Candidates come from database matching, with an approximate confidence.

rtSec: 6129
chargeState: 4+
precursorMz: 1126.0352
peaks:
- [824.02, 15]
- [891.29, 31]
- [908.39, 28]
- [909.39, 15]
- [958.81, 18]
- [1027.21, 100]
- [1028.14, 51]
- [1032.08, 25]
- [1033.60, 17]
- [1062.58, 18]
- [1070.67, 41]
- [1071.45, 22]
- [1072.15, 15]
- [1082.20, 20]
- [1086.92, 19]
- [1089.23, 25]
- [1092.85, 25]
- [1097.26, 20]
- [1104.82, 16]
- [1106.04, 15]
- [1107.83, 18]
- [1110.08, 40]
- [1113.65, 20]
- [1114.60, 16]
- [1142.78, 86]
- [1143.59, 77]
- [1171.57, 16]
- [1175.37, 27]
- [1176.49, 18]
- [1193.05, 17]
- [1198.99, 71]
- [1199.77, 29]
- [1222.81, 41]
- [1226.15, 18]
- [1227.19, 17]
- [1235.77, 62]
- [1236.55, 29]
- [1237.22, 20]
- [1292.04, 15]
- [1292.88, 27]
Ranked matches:
- NSIDDEYAPAVFQLNQLLWGSSPSGFMQWRPVAFSEEER	0.60
Annotation:
| m/z | ion |
|---|---|
| 908.39 | b(8) |
| 909.39 | b(8) M+1 |
| 1027.21 | y(17)(2+) |
| 1070.67 | y(18)(2+) |
| 1142.78 | y(20)(2+) or y(29)(3+) |
| 1175.37 | b(11) |
| 1176.49 | b(11) M+1 |
| 1198.99 | y(31)(3+) |
| 1235.77 | y(21)(2+) |
| 1292.04 | y(22)(2+) |

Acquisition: The sample was obtained from Mus musculus. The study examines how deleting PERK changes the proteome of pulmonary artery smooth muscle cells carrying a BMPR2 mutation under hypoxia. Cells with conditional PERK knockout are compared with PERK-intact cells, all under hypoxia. The sample: material: pulmonary artery smooth muscle cells; treatment: hypoxia. The digestion used trypsin. Instrument: Orbitrap Fusion ETD. Fragment tolerance: 0.5 m/z.